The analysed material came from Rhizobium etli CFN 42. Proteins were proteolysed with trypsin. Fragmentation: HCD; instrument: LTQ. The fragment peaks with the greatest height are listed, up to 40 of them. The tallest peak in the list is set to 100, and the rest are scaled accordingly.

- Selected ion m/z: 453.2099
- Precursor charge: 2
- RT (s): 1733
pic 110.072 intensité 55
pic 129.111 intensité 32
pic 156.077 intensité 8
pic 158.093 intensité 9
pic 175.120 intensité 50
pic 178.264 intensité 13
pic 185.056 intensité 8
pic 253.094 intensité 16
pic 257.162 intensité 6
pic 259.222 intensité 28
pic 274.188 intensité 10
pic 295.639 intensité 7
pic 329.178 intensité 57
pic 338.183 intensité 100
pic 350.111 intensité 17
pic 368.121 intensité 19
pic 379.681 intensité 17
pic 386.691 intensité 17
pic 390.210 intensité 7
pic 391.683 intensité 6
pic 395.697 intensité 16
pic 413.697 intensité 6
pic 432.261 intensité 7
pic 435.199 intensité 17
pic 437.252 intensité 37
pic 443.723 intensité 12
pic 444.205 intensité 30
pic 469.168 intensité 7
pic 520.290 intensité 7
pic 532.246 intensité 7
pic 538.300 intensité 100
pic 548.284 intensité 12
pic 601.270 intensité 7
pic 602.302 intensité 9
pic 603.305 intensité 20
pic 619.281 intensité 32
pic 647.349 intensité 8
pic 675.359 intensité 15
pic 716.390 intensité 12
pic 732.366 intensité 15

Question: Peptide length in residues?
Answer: 7 amino acid residues.

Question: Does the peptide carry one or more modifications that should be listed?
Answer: No modification to report.

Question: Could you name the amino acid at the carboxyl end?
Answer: Arginine, symbol R.

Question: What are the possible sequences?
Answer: DDHTYVR
Chance of being right: 99%
Runners-up: none found

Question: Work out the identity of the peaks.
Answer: 110.072 is H immonium, 158.093 is y1-NH3, 175.120 is y1, 253.094 is internal-DH, 257.162 is y2-NH3, 274.188 is y2, 329.178 is y5-H2O++, 338.183 is y5++, 350.111 is b3-H2O, 368.121 is b3, 386.691 is y6-H2O++, 395.697 is y6++, 437.252 is y3, 444.205 is parent-H2O++, 469.168 is b4, 520.290 is y4-H2O, 538.300 is y4, 675.359 is y5

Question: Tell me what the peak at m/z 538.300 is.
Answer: Peak at m/z 538.300, assigned y4: the last 4 residues (TYVR), charge 1+.

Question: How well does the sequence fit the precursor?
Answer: Calculated m/z: 453.2092; error: +1.5 ppm.

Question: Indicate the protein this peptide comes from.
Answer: Hypothetical conserved protein (RHE_CH03053, Q2K5R6), residues 54 to 60.